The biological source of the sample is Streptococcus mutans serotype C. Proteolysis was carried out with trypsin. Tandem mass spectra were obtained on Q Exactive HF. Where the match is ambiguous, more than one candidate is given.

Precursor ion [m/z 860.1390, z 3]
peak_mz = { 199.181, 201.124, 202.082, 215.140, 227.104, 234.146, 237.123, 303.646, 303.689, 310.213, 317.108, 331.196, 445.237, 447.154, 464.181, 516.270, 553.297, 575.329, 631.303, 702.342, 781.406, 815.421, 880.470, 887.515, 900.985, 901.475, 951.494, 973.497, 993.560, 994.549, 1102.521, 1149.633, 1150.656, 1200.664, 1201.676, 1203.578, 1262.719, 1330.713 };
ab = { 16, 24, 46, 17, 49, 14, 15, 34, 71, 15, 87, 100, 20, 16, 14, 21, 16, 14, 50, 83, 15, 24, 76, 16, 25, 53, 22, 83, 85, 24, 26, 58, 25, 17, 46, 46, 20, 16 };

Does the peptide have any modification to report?
No modification to report.

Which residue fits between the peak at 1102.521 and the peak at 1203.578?
The separation is 101.057, consistent with threonine (T) at residue mass 101.048.

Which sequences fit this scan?
LPVIENDVLVGLLTEGTIADANPSK
Reliability: 99%

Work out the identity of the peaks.
234.146 y2, 310.213 b3, 331.196 y3, 445.237 y4, 516.270 y5, 553.297 internal PVIEN, 631.303 y6, 702.342 y7, 781.406 b7, 815.421 y8, 880.470 b8, 973.497 y10, 993.560 b9, 1102.521 y11, 1149.633 b11, 1203.578 y12, 1262.719 b12

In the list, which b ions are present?
b3, b7, b8, b9, b11 and b12.